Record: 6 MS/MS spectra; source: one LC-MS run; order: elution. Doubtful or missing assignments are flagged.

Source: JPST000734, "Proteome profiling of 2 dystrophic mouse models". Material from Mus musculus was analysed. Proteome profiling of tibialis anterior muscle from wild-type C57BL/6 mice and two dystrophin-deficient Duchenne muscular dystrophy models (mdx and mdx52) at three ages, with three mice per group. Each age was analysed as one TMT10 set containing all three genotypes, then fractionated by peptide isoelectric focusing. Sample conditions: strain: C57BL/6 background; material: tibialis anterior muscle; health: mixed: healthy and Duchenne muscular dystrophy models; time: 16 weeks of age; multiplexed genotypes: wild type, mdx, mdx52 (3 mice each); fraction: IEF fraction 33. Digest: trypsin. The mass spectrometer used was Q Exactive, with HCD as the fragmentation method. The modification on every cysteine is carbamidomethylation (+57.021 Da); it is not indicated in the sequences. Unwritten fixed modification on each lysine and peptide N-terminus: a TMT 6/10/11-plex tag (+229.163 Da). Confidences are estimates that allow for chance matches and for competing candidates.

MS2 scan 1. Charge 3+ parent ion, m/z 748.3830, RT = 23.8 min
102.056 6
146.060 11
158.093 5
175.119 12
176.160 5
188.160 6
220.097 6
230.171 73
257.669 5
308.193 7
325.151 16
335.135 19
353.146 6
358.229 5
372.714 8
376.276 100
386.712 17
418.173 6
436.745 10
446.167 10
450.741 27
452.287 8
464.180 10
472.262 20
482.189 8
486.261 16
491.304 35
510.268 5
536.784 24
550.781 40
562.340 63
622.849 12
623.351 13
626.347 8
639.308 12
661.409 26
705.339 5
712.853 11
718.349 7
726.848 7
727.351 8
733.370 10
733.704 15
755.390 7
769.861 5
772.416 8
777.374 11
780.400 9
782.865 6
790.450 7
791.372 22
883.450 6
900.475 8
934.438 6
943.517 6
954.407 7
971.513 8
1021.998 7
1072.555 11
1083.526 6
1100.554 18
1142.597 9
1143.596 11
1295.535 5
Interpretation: no confident match

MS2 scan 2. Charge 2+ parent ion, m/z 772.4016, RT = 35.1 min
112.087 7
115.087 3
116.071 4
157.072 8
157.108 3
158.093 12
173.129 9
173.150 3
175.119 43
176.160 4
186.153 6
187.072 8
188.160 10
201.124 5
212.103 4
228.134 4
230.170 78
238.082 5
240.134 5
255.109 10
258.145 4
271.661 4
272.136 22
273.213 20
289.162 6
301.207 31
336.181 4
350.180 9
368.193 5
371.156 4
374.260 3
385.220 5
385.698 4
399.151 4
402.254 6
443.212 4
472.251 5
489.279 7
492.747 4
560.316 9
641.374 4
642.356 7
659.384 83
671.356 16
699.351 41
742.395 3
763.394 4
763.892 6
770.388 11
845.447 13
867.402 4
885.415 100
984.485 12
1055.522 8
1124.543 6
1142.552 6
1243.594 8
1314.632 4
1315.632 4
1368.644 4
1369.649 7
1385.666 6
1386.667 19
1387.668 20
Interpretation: ATD(-18.01)AEADVASLNR - low, 45% / AT(-18.01)DAEADVASLNR - very low, 35% / ATDAE(-18.01)ADVASLNR - very low, 5%
Fragment matches for the leading candidate: 112.087 (immonium R-NH3); 157.108 (y1-H2O); 158.093 (y1-NH3); 173.129 (int(SL-CO)); 175.119 (y1); 187.072 (int(AD)); 201.124 (int(SL)); 228.134 (int(LN)); 230.170 (tag ion); 240.134 (int(VAS-H2O)); 258.145 (int(VAS)); 272.136 (y2-NH3); 273.213 (a1); 289.162 (y2); 301.207 (b1); 374.260 (a2); 385.220 (y3-NH3); 399.151 (int(TD(-18.01)AE)); 402.254 (b2); 472.251 (y4-NH3); 489.279 (y4); 560.316 (y5); 641.374 (y6-H2O); 642.356 (y6-NH3); 659.384 (y6); 671.356 (a5); 699.351 (b5); 742.395 (a6); 763.394 (precursor-H2O++); 763.892 (precursor-NH3++); 770.388 (b6); 845.447 (y8); 867.402 (b7-H2O); 885.415 (b7); 984.485 (b8); 1055.522 (b9); 1124.543 (b10-H2O); 1142.552 (b10); 1243.594 (y12)

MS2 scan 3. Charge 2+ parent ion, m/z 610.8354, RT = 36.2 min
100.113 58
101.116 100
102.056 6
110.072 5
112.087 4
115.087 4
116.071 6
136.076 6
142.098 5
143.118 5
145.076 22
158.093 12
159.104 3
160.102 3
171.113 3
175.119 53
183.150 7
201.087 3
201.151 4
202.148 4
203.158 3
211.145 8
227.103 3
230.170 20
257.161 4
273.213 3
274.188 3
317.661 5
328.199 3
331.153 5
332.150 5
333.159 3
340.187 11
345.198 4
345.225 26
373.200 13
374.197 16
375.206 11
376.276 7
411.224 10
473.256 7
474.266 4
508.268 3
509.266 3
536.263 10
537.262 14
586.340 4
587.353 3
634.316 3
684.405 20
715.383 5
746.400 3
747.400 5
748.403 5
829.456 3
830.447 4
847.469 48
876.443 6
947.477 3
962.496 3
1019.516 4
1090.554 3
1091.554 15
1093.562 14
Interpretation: DQLETQTR at M+1 - fairly high, 90%
Residues whose order the peaks leave open: T5-T7
Fragment matches: 102.056 (immonium E); 112.087 (immonium R-NH3); 158.093 (y1-NH3); 175.119 (y1); 230.170 (tag ion); 317.661 (y5++); 345.198 (b1); 473.256 (b2); 586.340 (b3); 634.316 (y5); 715.383 (b4); 747.400 (y6); 748.403 (y6 M+1)

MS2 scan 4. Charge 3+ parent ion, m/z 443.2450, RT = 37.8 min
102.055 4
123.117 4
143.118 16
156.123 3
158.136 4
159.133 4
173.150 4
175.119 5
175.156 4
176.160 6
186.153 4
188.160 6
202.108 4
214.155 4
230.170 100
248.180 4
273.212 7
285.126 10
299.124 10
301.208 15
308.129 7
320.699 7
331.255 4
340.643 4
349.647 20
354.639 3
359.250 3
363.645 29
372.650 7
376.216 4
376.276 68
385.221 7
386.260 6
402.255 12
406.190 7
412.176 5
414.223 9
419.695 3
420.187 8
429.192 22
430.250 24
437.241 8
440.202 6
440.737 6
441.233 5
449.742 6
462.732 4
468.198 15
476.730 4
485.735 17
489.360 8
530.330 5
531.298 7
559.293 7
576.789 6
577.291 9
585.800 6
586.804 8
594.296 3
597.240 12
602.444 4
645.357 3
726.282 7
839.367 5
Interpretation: unidentified

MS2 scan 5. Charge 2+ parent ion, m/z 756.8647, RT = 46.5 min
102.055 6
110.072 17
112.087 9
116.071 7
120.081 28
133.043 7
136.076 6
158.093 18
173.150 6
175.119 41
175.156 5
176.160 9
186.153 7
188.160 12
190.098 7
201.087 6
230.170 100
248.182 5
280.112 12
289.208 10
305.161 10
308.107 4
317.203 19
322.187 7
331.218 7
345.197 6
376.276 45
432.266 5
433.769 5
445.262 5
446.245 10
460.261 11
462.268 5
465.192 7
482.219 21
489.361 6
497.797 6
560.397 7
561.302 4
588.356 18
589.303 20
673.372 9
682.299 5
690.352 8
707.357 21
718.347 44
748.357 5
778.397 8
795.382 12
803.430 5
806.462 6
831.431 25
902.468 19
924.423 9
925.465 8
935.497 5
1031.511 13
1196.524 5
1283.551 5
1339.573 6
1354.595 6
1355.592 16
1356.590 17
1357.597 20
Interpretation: SE(+14.02)EELAECFR - low, 50% / SEE(+14.02)ELAECFR - low, 40%
Fragment matches for the leading candidate: 102.055 (immonium E); 112.087 (immonium R-NH3); 120.081 (immonium F); 133.043 (immonium C(cam)); 158.093 (y1-NH3); 175.119 (y1); 201.087 (int(AE)); 230.170 (tag ion); 280.112 (int(CF-CO)); 289.208 (a1); 305.161 (y2-NH3); 308.107 (int(CF)); 317.203 (b1); 322.187 (y2); 432.266 (a2); 460.261 (b2); 465.192 (y3-NH3); 482.219 (y3); 589.303 (b3); 682.299 (y5); 690.352 (a4); 718.347 (b4); 748.357 (precursor-NH3++); 795.382 (y6); 803.430 (a5); 831.431 (b5); 902.468 (b6); 924.423 (y7); 1031.511 (b7); 1196.524 (y9)

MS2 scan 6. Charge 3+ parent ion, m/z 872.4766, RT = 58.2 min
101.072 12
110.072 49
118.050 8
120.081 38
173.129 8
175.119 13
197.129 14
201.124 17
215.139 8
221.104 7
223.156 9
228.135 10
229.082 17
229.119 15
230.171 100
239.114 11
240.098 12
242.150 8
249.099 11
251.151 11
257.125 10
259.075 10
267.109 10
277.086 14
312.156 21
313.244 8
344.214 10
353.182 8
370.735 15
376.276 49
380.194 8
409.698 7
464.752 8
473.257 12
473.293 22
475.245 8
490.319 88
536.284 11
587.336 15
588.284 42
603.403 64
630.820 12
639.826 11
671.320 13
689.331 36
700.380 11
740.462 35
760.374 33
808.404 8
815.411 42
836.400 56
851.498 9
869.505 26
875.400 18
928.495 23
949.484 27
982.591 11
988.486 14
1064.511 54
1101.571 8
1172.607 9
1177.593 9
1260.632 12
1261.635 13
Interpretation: NEN(+0.98)TFLDLTVQQIEHLNK - high, 99%
Residues whose order the peaks leave open: T9-Q12
Fragment matches: 101.072 (immonium Q); 110.072 (immonium H); 120.081 (immonium F); 173.129 (int(TV-CO)); 197.129 (int(LT-H2O)); 201.124 (int(TV)); 215.139 (int(LT)); 223.156 (int(HL-CO)); 228.135 (int(VQ)); 229.119 (int(LD)); 230.171 (tag ion); 239.114 (int(EH-CO)); 242.150 (int(QI)); 249.099 (int(EH-H2O)); 251.151 (int(HL)); 257.125 (int(QQ)); 267.109 (int(EH)); 344.214 (b1); 370.735 (y4++); 376.276 (y1); 380.194 (int(IEH)); 473.257 (b2); 473.293 (y2-NH3); 490.319 (y2); 588.284 (b3); 603.403 (y3); 671.320 (b4-H2O); 689.331 (b4); 740.462 (y4); 808.404 (a5); 836.400 (b5); 851.498 (y5-H2O); 869.505 (y5); 949.484 (b6); 982.591 (y6); 1064.511 (b7); 1177.593 (b8); 1260.632 (b9-H2O); 1261.635 (b9-H2O M+1)